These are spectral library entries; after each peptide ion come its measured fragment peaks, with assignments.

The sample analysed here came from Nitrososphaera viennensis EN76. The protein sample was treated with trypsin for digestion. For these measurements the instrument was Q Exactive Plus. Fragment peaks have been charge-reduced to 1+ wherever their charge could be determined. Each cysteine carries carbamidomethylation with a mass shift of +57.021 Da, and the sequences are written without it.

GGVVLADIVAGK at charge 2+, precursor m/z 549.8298
```text
214.1186 | 100 "b(3)"
86.0970 | 69 "L/I immonium"
673.3869 | 60 "y(7)"
786.4703 | 57 "y(8)"
275.1708 | 42 "y(3)"
129.1025 | 34 "y(1)-H2O"
185.1649 | 29 "internal VL-CO"
313.1873 | 25 "b(4)"
120.0808 | 21
84.0813 | 21 "K-NH3 immonium"
300.1545 | 20 "internal LAD"
147.1131 | 19 "y(1)"
885.5366 | 18 "y(9)"
186.1238 | 18 "a(3)"
215.1392 | 17
213.1591 | 16 "internal VL"
285.1922 | 15 "a(4)"
602.3467 | 15 "y(6)"
399.2251 | 14 "internal VLAD"
374.2403 | 13 "y(4)"
136.0758 | 12
216.0977 | 11
130.0860 | 9 "y(1)-NH3"
204.1341 | 8 "y(2)"
327.2031 | 8
197.1282 | 7
169.0971 | 6
171.1493 | 5 "internal VV-CO"
487.3257 | 5 "y(5)"
102.0553 | 5
512.3073 | 5 "y(11)-H2O^2"
104.0532 | 5
281.1268 | 4
201.1236 | 4
129.0662 | 4 "internal AG"
173.1281 | 3
234.1458 | 3
398.2770 | 3
159.0916 | 3
223.5841 | 3
110.0719 | 3
309.1221 | 3
299.2078 | 3
435.1215 | 3
87.0557 | 3 "a(2)"
223.1071 | 3
885.8260 | 3
399.1756 | 3
470.2585 | 3
169.1332 | 3
216.1345 | 2
672.5242 | 2
199.1443 | 2 "internal VV"
157.1333 | 2
413.2388 | 2 "internal LADI"
941.3272 | 2
568.2885 | 2
531.6622 | 2
298.0091 | 2
183.1126 | 2
357.1749 | 2
200.0968 | 2
96.1127 | 2
107.6299 | 2
```
Chance of being right: 99%

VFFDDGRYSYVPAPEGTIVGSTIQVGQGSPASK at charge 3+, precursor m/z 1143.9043
```text
1349.6176 | 100 "b(11)"
1517.7065 | 52 "b(13)"
1316.6814 | 43 "y(14)"
1415.7476 | 31 "y(15)"
731.3693 | 30 "y(8)"
402.2345 | 26 "y(4)"
1321.6234 | 22 "a(11)"
1250.5496 | 17 "b(10)"
958.4971 | 15 "y(10)"
830.4363 | 14 "y(9)"
367.1609 | 14
535.2515 | 11
1913.0021 | 11 "y(20)"
546.2884 | 11 "y(6)"
1071.5804 | 9 "y(11)"
1259.6581 | 9 "y(13)"
1489.7155 | 8 "a(13)"
1172.6349 | 8 "y(12)"
2081.0957 | 8 "y(22)"
765.4163 | 7
941.4740 | 6 "y(10)-NH3"
648.3348 | 5
284.1248 | 5 "internal PEG"
385.1722 | 5 "internal PEGT"
1528.8358 | 5 "y(16)"
553.2630 | 5 "internal PAPEGT"
480.2471 | 5
597.3247 | 5 "internal PEGTIV"
2114.0173 | 5 "b(19)"
666.3477 | 4
395.1934 | 4 "internal PAPE"
498.2555 | 4 "internal PEGTI"
489.2665 | 4 "y(5)"
1087.4814 | 3 "b(9)"
1743.7999 | 3 "b(15)"
674.3444 | 3 "y(7)"
1397.7421 | 3 "y(15)-H2O"
1686.9034 | 3 "y(18)"
1252.5718 | 3
470.2569 | 3
2015.9705 | 3
942.4587 | 2
1103.4800 | 2
822.4348 | 2
247.1435 | 2 "b(2)"
638.3505 | 2
1299.6593 | 2 "y(14)-NH3"
747.4042 | 2
2081.0740 | 2
569.3284 | 2
837.3877 | 1 "b(7)"
726.3613 | 1
948.4958 | 1 "y(20)-NH3^2"
1902.8785 | 1
1331.6179 | 1 "b(11)-H2O"
620.3348 | 1
1182.6224 | 1
841.3835 | 1
256.1289 | 1 "internal SPA"
```
Chance of being right: 99%